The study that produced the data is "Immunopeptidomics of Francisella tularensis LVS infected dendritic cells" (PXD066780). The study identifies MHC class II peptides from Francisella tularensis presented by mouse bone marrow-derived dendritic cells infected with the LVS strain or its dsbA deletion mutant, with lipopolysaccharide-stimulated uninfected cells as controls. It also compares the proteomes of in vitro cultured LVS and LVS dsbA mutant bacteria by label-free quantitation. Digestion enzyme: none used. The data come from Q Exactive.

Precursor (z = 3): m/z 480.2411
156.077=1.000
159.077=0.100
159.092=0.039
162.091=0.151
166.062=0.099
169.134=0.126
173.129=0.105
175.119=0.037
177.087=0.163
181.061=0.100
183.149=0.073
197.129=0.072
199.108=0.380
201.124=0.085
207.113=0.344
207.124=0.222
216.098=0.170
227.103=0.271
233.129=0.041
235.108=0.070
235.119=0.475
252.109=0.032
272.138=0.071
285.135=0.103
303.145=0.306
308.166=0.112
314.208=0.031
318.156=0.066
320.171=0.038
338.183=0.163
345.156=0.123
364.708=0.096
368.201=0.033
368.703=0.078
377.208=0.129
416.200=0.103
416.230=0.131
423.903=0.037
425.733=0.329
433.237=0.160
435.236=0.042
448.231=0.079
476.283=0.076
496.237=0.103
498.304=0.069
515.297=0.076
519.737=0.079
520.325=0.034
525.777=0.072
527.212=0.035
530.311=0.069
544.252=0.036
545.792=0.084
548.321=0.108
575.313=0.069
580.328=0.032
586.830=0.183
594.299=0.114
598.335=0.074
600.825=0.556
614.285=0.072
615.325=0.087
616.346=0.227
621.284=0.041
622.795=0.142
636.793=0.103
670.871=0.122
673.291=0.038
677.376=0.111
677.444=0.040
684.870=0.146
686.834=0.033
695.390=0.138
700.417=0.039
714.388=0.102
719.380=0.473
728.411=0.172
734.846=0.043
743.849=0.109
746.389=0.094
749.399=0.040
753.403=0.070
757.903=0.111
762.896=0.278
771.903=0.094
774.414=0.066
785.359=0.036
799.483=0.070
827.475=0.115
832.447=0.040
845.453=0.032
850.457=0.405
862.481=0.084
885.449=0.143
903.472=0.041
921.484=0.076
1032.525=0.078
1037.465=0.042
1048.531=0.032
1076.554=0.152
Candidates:
1. FSQPEPHTVLFH [0.99]
Elemental formula: C68H95N17O18
Intensity explained: 34%
Bond coverage: 9 of 11
Species: Mus musculus
What each peak is: 156.077 = y1, 207.113 = a2, 235.108 = b2, 285.135 = y2-H2O, 303.145 = y2, 314.208 = int(TVL), 320.171 = int(HTV-H2O), 338.183 = int(HTV), 345.156 = b3-H2O, 368.201 = y6-H2O++, 377.208 = y6++, 416.230 = y3, 425.733 = y7++, 435.236 = int(PHTV), 515.297 = y4, 548.321 = int(PHTVL), 594.299 = y10-NH3++, 598.335 = y5-H2O, 616.346 = y5, 695.390 = int(PHTVLF), 753.403 = y6, 832.447 = y7-H2O, 850.457 = y7, 1076.554 = y9